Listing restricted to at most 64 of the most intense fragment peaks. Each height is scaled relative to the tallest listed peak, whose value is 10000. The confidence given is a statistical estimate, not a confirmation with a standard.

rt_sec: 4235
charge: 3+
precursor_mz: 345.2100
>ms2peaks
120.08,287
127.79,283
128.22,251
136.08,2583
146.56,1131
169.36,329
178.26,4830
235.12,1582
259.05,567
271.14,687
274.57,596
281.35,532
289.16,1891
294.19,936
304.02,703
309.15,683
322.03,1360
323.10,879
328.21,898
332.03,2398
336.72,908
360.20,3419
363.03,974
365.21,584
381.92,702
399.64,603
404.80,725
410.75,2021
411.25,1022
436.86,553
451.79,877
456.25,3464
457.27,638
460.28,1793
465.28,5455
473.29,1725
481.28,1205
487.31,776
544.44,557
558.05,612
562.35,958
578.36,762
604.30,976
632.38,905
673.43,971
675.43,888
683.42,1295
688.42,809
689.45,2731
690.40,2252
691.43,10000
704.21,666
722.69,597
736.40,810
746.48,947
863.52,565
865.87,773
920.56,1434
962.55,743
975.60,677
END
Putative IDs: {"DRALLPHVL": "99%"}
Precursor error: +0.2 ppm
Bonds covered: 8 of 8
Protein: Heterogeneous nuclear ribonucleoprotein U-like protein 2 (HNRNPUL2, Q1KMD3)
Protein's organism: Homo sapiens
Fragment assignments:
289.16: c2
360.20: c3
410.75: c7++
451.79: z8++
456.25: b4
460.28: c8++
465.28: y4
473.29: c4
562.35: z5
578.36: y5
675.43: z6
683.42: c6
746.48: z7

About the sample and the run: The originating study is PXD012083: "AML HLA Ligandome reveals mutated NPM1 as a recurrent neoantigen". Sample organism: Homo sapiens. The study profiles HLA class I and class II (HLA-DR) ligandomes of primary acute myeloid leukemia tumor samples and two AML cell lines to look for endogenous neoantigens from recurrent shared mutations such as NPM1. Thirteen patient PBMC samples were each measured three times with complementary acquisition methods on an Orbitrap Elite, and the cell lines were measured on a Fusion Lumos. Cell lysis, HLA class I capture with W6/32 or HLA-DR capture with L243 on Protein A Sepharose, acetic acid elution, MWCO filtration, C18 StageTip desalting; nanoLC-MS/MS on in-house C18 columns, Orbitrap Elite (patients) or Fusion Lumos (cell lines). The peptides were analyzed without enzymatic digestion. How were the ions fragmented? By EThcD.